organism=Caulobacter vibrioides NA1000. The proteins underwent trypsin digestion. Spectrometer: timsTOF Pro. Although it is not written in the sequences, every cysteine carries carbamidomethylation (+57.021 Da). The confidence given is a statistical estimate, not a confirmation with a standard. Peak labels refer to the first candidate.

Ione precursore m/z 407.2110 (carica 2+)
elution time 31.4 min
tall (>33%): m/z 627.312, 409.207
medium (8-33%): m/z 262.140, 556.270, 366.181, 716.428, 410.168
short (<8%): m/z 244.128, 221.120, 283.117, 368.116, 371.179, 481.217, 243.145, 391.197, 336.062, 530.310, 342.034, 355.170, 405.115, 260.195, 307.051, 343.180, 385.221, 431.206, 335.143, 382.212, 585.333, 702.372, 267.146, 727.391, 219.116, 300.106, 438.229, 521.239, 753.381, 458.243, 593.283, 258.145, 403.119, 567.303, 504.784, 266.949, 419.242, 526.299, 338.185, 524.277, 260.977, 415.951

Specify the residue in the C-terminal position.
K = lysine.

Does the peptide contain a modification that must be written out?
Negative.

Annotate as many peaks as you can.
y2 (262.140); y3 (409.207); y5 (627.312); b3 (258.145); y2-H2O (244.128); y3-H2O (391.197); int(AFF) (366.181); int(FFD) (410.168)

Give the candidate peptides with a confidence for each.
#1 SVAFFDK (prob. 98%)